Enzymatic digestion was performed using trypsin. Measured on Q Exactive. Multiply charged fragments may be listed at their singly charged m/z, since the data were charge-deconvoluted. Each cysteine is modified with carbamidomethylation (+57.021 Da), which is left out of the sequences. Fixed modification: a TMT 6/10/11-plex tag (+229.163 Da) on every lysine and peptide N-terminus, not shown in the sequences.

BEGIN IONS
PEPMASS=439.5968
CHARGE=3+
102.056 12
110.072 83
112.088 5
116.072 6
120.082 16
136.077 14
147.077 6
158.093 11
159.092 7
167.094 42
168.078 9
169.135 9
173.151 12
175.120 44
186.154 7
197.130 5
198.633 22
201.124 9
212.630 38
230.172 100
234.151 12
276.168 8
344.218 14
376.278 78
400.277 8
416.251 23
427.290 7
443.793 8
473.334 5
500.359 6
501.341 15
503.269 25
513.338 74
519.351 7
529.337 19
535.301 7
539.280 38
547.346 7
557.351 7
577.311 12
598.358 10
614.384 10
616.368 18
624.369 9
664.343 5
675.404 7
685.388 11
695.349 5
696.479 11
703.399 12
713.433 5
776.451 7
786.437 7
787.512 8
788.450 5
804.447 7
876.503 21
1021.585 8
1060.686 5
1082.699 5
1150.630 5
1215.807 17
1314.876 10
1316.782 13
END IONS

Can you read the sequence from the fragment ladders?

The precursor at m/z 439.5968 with charge 3+ has a neutral mass of 1315.769 Da.

In the y series, reading runs from the C-terminus and begins at water plus a proton (19.018):
y1 376.278: +357.260 = K(+229.16)
y2 513.338: +137.060 = H
y3 614.384: +101.046 = T
y5 788.450: +174.066 = possibly S + S
From the last y ion to the intact peptide (MH+): 528.33 = perhaps L/I + W, after taking off the terminal +229.16 (order unknown)

b series | from N-terminus | start H+ (1.007):
b1 416.251: +415.244 = W with the terminal +229.16
b2 529.337: +113.086 = L/I
b3 616.368: +87.031 = S
b4 703.399: +87.031 = S
b5 804.447: +101.048 = T
MH+ - H2O - last b ion: 494.32 = perhaps H + K(+229.16) (order unknown)

The matched peptide reads WLSSTHK and has a calculated mass of 1315.765 Da. Note that the steps do not separate L from I.

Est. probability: 0.99
Interpreted peaks: 110.072 = imm H, 159.092 = imm W, 230.172 = tag ion, 376.278 = y1, 416.251 = b1, 501.341 = a2, 513.338 = y2, 529.337 = b2, 598.358 = b3-H2O, 614.384 = y3, 616.368 = b3, 675.404 = a4, 685.388 = b4-H2O, 703.399 = b4, 776.451 = a5, 786.437 = b5-H2O, 788.450 = y5, 804.447 = b5, 1316.782 = precursor